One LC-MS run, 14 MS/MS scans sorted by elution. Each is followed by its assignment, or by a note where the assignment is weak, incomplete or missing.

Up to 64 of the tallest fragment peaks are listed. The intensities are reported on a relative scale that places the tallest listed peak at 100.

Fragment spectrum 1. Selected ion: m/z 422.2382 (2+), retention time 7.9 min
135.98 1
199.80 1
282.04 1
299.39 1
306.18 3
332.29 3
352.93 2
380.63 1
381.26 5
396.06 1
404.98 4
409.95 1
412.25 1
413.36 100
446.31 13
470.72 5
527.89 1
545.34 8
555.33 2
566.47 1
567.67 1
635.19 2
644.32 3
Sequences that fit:
#1 QAVVNANK | very strong, 99%
Modifications: none | Formula: C35H62N12O12 | Calculated mass: 842.4610 Da | Precursor mass error: +1.0 ppm | Backbone bonds with an ion: 4 of 7
What each peak is:
mz,ion
332.29,y3
381.26,b4-NH3
413.36,precursor-H2O++
446.31,y4
545.34,y5
644.32,y6

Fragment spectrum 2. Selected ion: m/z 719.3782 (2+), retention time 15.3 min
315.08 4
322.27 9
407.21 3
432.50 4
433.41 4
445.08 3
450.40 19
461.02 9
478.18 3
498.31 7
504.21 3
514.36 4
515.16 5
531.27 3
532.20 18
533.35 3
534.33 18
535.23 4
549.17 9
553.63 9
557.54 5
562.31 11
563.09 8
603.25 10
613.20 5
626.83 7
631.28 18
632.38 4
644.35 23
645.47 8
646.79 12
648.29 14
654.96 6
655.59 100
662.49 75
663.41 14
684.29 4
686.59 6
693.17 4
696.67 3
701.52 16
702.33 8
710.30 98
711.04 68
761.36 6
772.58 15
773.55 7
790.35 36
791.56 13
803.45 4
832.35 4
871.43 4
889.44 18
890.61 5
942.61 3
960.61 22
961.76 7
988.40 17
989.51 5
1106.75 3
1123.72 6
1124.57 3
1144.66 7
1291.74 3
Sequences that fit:
#1 ANEYAVKPDRFK | very strong, 99%
Modifications: none | Formula: C65H100N18O19 | Calculated mass: 1436.7412 Da | Precursor mass error: +0.4 ppm | Backbone bonds with an ion: 9 of 11
What each peak is:
mz,ion
315.08,b3
450.40,y3
461.02,b4-NH3
478.18,b4
531.27,b5-H2O
532.20,b5-NH3
533.35,b5-NH3 isotope
549.17,b5
562.31,y9++
626.83,y10++
631.28,b6-NH3
632.38,b6-NH3 isotope
644.35,y5-H2O
645.47,y5-H2O isotope
648.29,b6
662.49,y5
663.41,y5 isotope
710.30,precursor-H2O++
790.35,y6
871.43,y7-H2O
889.44,y7
890.61,y7 isotope
942.61,y8-H2O
960.61,y8
961.76,y8 isotope
988.40,b9
989.51,b9 isotope
1123.72,y9
1124.57,y9 isotope
1144.66,b10
1291.74,b11

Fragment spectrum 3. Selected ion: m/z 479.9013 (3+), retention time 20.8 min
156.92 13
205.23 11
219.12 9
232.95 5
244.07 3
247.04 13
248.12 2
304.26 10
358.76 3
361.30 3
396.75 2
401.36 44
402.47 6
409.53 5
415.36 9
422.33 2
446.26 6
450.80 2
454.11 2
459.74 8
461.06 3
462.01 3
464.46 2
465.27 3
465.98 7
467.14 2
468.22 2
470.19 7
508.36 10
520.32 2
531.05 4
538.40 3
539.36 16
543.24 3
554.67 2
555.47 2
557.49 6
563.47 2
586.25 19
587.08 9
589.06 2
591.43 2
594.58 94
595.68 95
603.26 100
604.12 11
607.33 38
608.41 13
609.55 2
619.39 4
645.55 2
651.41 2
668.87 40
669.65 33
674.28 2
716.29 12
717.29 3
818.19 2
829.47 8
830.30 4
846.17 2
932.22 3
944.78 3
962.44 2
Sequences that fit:
#1 TMQFSHYEAVPK | strong, 95%
Modifications: none | Formula: C65H96N16O19S | Calculated mass: 1436.6758 Da | Precursor mass error: +4.3 ppm | Backbone bonds with an ion: 6 of 11 | Protein match: Elongation factor G (fusA_2, A0A1F2PEN7)
What each peak is:
mz,ion
205.23,a2
232.95,b2
244.07,y2
361.30,b3
465.98,y8++
508.36,b4
539.36,y9++ or b9-H2O++
543.24,y5
603.26,y10++
668.87,y11++

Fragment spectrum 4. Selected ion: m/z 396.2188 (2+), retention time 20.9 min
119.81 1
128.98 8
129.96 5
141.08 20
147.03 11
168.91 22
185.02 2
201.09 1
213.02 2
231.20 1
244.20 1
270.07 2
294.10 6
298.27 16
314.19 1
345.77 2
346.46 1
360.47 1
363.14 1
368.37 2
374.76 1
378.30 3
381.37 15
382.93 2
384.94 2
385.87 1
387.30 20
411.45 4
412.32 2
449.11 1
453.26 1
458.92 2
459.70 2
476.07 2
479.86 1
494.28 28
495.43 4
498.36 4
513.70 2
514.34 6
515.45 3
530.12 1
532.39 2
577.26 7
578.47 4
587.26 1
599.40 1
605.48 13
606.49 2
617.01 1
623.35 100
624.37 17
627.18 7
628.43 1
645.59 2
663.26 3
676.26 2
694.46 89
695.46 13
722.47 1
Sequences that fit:
#1 PAELSFK | very strong, 99%
Modifications: none | Formula: C37H58N8O11 | Calculated mass: 790.4225 Da | Precursor mass error: +0.7 ppm | Backbone bonds with an ion: 6 of 6 | Protein match: Copper amine oxidase-like N-terminal domain-containing protein (CLNEO_01590, A0A136WHZ4)
What each peak is:
mz,ion
141.08,a2
147.03,y1
168.91,b2
294.10,y2
298.27,b3
381.37,y3
387.30,precursor-H2O++
411.45,b4
412.32,b4 isotope
494.28,y4
495.43,y4 isotope
498.36,b5
605.48,y5-H2O
606.49,y5-H2O isotope
623.35,y5
624.37,y5 isotope
694.46,y6
695.46,y6 isotope

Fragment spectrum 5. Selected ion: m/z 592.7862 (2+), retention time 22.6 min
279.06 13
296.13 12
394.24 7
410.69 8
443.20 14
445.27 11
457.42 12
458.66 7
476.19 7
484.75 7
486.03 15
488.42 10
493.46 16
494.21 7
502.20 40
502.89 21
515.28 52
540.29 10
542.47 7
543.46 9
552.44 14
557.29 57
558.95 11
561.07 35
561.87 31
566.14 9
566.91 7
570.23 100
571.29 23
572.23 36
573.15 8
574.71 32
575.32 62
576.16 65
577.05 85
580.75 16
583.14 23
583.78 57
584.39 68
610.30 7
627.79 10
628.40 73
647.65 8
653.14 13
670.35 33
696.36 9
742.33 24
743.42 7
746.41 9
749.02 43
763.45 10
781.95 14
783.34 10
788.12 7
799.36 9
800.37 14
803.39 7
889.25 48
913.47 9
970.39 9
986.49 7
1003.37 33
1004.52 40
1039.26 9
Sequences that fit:
#1 KGDTILNM[Oxidation]NY | very strong, 99%
Modifications: oxidation on M8 | Formula: C50H81N13O18S | Calculated mass: 1183.5543 Da | Precursor mass error: +3.0 ppm | Backbone bonds with an ion: 6 of 9 | Protein match: Pyruvate:ferredoxin oxidoreductase (nifJ_3, A0A136WEC6)
What each peak is:
mz,ion
279.06,y2-NH3
296.13,y2
443.20,y3
502.20,b9++
515.28,b5
557.29,y4
583.78,precursor-H2O++
610.30,b6-H2O
628.40,b6
670.35,y5
742.33,b7
743.42,b7 isotope
783.34,y6
889.25,b8
986.49,b9-NH3
1003.37,b9

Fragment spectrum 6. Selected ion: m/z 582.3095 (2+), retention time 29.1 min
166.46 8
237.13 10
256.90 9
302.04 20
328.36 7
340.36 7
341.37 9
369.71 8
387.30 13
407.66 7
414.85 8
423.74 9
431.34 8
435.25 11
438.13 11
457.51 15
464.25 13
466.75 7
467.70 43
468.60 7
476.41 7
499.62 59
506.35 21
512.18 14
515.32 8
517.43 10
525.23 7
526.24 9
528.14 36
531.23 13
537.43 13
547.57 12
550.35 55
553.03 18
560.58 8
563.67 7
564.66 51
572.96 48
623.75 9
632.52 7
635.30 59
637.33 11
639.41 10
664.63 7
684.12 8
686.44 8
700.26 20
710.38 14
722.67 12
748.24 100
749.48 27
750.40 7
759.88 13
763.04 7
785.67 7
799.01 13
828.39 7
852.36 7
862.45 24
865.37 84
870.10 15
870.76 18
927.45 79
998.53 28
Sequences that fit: not identified

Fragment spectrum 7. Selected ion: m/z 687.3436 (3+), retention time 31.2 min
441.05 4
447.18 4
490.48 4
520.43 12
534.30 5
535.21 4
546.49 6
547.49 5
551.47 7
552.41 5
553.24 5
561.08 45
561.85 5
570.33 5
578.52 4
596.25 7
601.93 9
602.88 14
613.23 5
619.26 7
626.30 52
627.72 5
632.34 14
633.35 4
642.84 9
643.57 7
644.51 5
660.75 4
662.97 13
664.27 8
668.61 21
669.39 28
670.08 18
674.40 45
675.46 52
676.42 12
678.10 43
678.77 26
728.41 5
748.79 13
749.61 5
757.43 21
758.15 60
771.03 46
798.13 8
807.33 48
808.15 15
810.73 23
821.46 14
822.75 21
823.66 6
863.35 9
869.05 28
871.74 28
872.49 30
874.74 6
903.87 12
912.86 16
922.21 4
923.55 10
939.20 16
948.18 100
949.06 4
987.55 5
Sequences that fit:
#1 NVVQPM[Oxidation]NAQEGDKLPVSAF | very strong, 98%
Modifications: oxidation on M6 | Formula: C89H142N24O30S | Calculated mass: 2059.0044 Da | Precursor mass error: +2.2 ppm | Backbone bonds with an ion: 4 of 18 | Protein match: Pyruvate:ferredoxin oxidoreductase (nifJ_3, A0A136WEC6)
What each peak is:
mz,ion
520.43,y5 or b5-H2O
771.03,b14++
810.73,y15++ or b15-H2O++
869.05,b16++
912.86,b17++
939.20,b18-H2O++
948.18,b18++

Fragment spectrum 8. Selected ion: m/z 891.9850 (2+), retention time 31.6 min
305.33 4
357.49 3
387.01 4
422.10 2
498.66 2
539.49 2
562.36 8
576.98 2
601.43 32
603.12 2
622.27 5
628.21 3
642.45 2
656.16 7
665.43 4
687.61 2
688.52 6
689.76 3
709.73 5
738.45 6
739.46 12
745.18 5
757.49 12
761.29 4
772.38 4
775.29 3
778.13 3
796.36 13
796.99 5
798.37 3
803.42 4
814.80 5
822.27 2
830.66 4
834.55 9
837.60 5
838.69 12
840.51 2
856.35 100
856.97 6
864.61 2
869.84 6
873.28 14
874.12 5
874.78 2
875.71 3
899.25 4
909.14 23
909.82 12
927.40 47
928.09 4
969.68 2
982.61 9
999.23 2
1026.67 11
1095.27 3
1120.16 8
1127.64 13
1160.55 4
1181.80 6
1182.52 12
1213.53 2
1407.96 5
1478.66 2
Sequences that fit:
#1 SAAELLATGLPASPGAATGK | strong, 90%
Modifications: none | Formula: C77H131N21O27 | Calculated mass: 1781.9523 Da | Precursor mass error: +1.7 ppm | Backbone bonds with an ion: 7 of 19
What each peak is:
mz,ion
305.33,y3
601.43,y7
688.52,y8
739.46,b8-H2O
757.49,b8
796.36,b9-H2O
838.69,y10-H2O
856.35,y10
927.40,b10
969.68,y11
1026.67,y12
1127.64,y13
1181.80,y14-NH3
1182.52,b13
1478.66,b17

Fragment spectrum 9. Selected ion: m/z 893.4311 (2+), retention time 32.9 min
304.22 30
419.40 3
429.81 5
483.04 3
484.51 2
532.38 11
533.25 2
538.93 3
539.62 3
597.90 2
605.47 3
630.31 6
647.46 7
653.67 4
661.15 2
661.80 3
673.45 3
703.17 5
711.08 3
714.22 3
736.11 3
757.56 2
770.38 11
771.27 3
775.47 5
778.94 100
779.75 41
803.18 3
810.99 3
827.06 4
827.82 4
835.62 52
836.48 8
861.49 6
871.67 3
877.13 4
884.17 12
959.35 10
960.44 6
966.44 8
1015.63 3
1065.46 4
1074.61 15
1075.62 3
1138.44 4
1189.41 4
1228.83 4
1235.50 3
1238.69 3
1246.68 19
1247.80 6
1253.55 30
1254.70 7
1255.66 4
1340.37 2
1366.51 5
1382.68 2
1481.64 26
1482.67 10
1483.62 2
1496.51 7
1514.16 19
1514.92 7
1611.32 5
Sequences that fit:
#1 DIPNVGDDALKDLDER via the M+1 peak | strong, 90%
Modifications: none | Formula: C74H121N21O30 | Calculated mass: 1783.8588 Da | Backbone bonds with an ion: 11 of 15 | Protein match: DNA-directed RNA polymerase subunit beta (rpoB, A0A136WDM8)
What each peak is:
mz,ion
304.22,y2
419.40,y3
532.38,y4
533.25,y4 isotope
630.31,y5-NH3
647.46,y5
673.45,y12++
757.56,y6-H2O
775.47,y6
778.94,y14++
835.62,y15++
884.17,precursor-H2O++
959.35,y8
960.44,y8 isotope
1074.61,y9
1075.62,y9 isotope
1138.44,b11
1235.50,b12-H2O
1246.68,y11
1247.80,y11 isotope
1253.55,b12
1254.70,b12 isotope
1481.64,b14
1482.67,b14 isotope

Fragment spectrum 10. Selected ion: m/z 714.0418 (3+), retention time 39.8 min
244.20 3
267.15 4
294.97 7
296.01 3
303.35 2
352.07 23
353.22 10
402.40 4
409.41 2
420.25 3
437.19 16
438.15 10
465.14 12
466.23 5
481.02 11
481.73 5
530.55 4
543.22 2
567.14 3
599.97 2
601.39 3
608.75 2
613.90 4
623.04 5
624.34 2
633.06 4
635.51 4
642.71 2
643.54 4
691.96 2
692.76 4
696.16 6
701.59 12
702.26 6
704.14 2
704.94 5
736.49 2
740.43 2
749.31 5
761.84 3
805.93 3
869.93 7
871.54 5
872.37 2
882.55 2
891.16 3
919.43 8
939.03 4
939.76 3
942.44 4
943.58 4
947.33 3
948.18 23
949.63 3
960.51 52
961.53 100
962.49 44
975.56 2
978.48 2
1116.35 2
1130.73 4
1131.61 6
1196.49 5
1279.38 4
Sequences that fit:
#1 SLEHLQAFEDVDIIQVGAR | strong, 90%
Modifications: none | Formula: C94H150N26O31 | Calculated mass: 2139.0960 Da | Precursor mass error: +3.5 ppm | Backbone bonds with an ion: 6 of 18 | Protein match: 3-deoxy-7-phosphoheptulonate synthase (aroF, A0A1F2PIE3)
What each peak is:
mz,ion
303.35,y3
402.40,y4
635.51,b11++
643.54,y6
805.93,b14++
869.93,b15++
871.54,y8
872.37,y8 isotope
919.43,b16++
948.18,b17++
961.53,y17-H2O++

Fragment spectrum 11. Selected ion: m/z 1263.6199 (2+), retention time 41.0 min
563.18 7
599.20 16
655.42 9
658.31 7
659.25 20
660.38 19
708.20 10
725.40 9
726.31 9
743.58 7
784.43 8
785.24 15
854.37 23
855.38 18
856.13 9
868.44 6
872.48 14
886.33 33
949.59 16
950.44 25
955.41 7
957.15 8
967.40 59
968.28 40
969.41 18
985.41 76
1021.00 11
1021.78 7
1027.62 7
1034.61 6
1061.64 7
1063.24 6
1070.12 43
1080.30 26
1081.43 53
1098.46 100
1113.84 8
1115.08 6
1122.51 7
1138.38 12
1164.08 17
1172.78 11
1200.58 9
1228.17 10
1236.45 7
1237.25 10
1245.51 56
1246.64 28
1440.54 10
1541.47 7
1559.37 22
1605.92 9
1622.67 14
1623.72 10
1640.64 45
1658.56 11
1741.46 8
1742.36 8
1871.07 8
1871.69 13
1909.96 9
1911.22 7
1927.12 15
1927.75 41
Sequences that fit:
#1 DLAGNAIGGVVGNSTNTVTWGTASTY | strong, 90%
Modifications: none | Formula: C108H168N30O40 | Calculated mass: 2525.2034 Da | Precursor mass error: +8.6 ppm | Backbone bonds with an ion: 10 of 25 | Protein match: Clostridial hydrophobic W (FXB42_07820, A0A5D0WNU2)
What each peak is:
mz,ion
599.20,y6
655.42,b7
785.24,y7
868.44,b10
886.33,y8
950.44,b11-NH3
967.40,b11
968.28,b11 isotope
985.41,y9
1138.38,b13
1200.58,y11
1440.54,b16
1622.67,b18-H2O
1640.64,b18
1658.56,y16
1871.69,y19
1927.75,b20

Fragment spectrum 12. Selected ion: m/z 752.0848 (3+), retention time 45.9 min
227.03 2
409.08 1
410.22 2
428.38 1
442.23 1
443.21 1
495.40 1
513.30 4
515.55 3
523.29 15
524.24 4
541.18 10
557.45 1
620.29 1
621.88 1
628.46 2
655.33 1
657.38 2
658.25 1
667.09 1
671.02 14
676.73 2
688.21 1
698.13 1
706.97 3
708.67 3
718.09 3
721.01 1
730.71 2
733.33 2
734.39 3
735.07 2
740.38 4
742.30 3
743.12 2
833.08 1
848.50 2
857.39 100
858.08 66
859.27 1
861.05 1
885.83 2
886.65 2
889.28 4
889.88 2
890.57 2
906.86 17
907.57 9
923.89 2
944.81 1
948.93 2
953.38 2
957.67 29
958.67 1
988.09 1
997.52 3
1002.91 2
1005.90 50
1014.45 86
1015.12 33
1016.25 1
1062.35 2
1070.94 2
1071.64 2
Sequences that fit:
#1 LLNTVWDVAELDEKLPASLK | very strong, 99%
Modifications: none | Formula: C103H168N24O32 | Calculated mass: 2253.2256 Da | Precursor mass error: +3.1 ppm | Backbone bonds with an ion: 6 of 19 | Protein match: Pyruvate:ferredoxin oxidoreductase (nifJ, A0A1F2PLS7)
What each peak is:
mz,ion
513.30,a5
515.55,y5
523.29,b5-H2O
541.18,b5
671.02,y18-H2O+++ or y18-NH3+++
706.97,y13++
857.39,y15++
906.86,y16++
957.67,y17++
1014.45,y18++

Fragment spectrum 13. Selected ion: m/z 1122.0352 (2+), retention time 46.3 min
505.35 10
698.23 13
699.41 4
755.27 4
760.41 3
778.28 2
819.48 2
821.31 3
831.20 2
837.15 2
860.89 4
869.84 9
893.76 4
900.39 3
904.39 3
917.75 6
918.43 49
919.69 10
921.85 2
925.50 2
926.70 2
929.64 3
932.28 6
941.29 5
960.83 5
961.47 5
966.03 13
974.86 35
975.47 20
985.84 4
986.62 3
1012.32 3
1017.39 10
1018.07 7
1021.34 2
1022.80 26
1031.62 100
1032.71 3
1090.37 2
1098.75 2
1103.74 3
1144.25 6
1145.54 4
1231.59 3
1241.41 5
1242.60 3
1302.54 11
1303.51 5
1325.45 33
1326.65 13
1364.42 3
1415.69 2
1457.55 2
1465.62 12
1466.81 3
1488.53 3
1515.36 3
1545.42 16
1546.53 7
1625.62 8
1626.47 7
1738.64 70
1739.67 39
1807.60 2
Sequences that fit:
#1 FGADHAVGYPDTAYC[Carbamidomethyl]LPIIY | very strong, 99%
Modifications: carbamidomethylation on C15 | Formula: C105H147N23O30S | Calculated mass: 2242.0405 Da | Precursor mass error: +6.8 ppm | Backbone bonds with an ion: 10 of 19
What each peak is:
mz,ion
505.35,y4
698.23,b7
699.41,b7 isotope
755.27,b8
760.41,y6-H2O
778.28,y6
869.84,b16++
900.39,b9-H2O
918.43,b9
941.29,y7
966.03,b18-H2O++
974.86,b18++
1012.32,y8
1031.62,b19++
1231.59,b12
1302.54,b13
1303.51,b13 isotope
1325.45,y11
1465.62,b14
1466.81,b14 isotope
1488.53,y12
1545.42,y13
1546.53,y13 isotope
1625.62,b15
1626.47,b15 isotope
1738.64,b16
1739.67,b16 isotope

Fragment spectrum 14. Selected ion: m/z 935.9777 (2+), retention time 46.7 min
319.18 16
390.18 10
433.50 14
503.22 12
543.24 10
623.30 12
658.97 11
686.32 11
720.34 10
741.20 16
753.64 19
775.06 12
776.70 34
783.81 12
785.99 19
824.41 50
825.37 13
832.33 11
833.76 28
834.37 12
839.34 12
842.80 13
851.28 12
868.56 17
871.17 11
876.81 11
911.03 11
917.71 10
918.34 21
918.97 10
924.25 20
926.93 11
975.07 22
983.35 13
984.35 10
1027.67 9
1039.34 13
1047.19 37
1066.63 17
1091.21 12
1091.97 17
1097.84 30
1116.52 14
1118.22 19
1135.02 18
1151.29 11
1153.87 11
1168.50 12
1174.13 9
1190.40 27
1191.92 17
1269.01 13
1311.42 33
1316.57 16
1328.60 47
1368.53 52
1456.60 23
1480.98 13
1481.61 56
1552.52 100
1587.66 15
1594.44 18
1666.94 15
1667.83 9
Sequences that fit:
#1 ALVMQPLASQEAEIANW | very strong, 99%
Modifications: none | Formula: C83H131N21O26S | Calculated mass: 1869.9295 Da | Precursor mass error: +6.1 ppm | Backbone bonds with an ion: 10 of 16 | Protein match: Pyruvate:ferredoxin oxidoreductase (nifJ_3, A0A136WEC6)
What each peak is:
mz,ion
319.18,y2
390.18,y3
503.22,y4
543.24,b5
623.30,b6-NH3
824.41,b8
825.37,b8 isotope
832.33,y7
926.93,precursor-H2O++
1039.34,b10
1047.19,y9
1118.22,y10
1151.29,b11-NH3
1168.50,b11
1311.42,y12-NH3
1328.60,y12
1368.53,b13
1456.60,y13
1481.61,b14
1552.52,b15
1587.66,y14

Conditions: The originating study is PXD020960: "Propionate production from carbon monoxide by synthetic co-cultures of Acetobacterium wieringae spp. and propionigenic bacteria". The study's record names Acetobacterium wieringae and Anaerotignum neopropionicum DSM 3847. Recorded for this sample: strain: Acetobacterium wieringae strain JM + Anaerotignum neopropionicum DSM 3847; material: cell pellet; treatment: carbon monoxide with 20 mM acetate; medium: basal medium with 1 mM formate, 0.1 g/L yeast extract, 20 mM acetate, CO/N2/CO2 (50:30:20) headspace; time: day 4; extract: SDS lysate, in-gel trypsin digest; fraction: gel slice 1. Proteolysis was carried out with trypsin. The fragmentation method was CID, and the measurements were made on LTQ Orbitrap. Fragment masses are of low resolution, good to about 0.5 m/z.